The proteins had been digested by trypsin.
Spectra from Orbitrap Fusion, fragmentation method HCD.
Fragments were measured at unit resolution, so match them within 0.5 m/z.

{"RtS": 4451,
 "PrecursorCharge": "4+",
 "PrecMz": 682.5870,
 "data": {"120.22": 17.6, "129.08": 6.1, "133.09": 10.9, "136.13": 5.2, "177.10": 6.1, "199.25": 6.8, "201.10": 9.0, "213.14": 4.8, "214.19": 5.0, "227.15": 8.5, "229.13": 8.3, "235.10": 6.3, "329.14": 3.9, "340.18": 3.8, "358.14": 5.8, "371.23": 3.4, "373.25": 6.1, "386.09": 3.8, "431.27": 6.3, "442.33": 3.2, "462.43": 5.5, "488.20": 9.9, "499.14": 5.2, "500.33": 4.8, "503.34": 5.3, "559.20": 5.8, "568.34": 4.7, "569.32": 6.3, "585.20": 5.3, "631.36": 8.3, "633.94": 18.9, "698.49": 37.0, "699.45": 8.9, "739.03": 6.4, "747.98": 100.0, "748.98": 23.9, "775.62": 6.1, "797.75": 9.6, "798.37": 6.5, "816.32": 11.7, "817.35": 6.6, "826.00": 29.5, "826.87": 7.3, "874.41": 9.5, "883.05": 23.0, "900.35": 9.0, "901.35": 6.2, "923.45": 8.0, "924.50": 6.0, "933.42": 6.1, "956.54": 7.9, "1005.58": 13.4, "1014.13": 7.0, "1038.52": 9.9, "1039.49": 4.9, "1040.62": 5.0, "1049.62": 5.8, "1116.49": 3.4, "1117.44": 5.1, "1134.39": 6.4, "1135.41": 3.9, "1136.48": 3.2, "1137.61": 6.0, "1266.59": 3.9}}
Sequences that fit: {"VNDGPFADFNGVVEEVDYEKSRLK": "99%"}
Mods: none | Chemical formula: C121H183N31O41 | Calculated monoisotopic mass: 2726.3188 Da | Precursor mass error: +0.0 ppm | Matched intensity: 62% | Cleavages seen: 16 of 23 | Order taken from the database: V1-N2, P5-A7, Y18-E19, S21-K24
Identified fragments:
m/z 120.22: imm(F)
m/z 129.08: y1-H2O
m/z 136.13: imm(Y)
m/z 214.19: b2
m/z 329.14: b3
m/z 386.09: b4
m/z 503.34: y4
m/z 569.32: y9++
m/z 631.36: y5
m/z 633.94: y10++
m/z 698.49: y11++
m/z 747.98: y12++
m/z 797.75: y13++
m/z 798.37: b8-H2O
m/z 816.32: b8
m/z 817.35: b8 M+1
m/z 826.00: y14++
m/z 874.41: y15-NH3++ or y15-H2O++
m/z 883.05: y15++
m/z 923.45: y7
m/z 924.50: y7 M+1
m/z 956.54: y16++
m/z 1014.13: y17++
m/z 1038.52: y8
m/z 1039.49: y8 M+1
m/z 1116.49: b11-H2O
m/z 1117.44: b11-NH3
m/z 1134.39: b11
m/z 1135.41: b11 M+1
m/z 1137.61: y9
m/z 1266.59: y10